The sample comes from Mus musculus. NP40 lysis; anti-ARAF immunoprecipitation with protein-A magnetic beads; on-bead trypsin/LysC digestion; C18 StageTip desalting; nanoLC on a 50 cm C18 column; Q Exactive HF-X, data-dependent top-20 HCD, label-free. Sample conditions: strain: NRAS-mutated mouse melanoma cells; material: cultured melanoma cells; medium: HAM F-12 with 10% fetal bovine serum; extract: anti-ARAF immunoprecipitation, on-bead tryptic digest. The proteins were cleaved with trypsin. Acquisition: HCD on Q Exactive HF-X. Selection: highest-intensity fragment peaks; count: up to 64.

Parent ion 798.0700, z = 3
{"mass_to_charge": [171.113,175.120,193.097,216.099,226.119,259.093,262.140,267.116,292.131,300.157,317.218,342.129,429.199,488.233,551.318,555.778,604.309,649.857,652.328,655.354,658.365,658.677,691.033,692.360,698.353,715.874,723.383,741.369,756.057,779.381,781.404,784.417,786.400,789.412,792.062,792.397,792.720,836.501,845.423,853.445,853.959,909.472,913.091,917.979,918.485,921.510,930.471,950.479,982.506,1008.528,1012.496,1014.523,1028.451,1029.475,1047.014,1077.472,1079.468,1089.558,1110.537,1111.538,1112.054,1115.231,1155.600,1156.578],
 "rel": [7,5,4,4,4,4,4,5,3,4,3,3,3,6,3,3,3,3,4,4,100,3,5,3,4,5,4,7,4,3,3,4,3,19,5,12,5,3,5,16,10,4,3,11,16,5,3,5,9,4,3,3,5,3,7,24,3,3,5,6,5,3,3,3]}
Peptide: GLEEEEKFDPNQRYLNLAAR (0.90)
Modifications: none | Monoisotopic mass: 2391.1819 Da | Precursor error: +2.6 ppm | Matched intensity: 62% | Cleavages seen: 9 of 19 | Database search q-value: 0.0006 | Protein match: ATP-dependent RNA helicase DHX29 (Dhx29, Q6PGC1) | Protein's organism: Mus musculus
Fragment matches: 658.365 = y11++ | 1077.472 = b9 | 789.412 = y13++ | 918.485 = y15++ isotope | 853.445 = y14++ | 792.397 = precursor-NH3+++ | 917.979 = y15++ | 982.506 = y16++ | 741.369 = y18+++ | 1047.014 = y17++ | 171.113 = b2 | 1111.538 = y18++ | 175.120 = y1 | 792.062 = precursor-H2O+++ | 715.874 = y12++ | 698.353 = y17+++ | 259.093 = EE internal | 300.157 = b3 | 909.472 = y15-NH3++ | 649.857 = y11-NH3++ | 429.199 = b4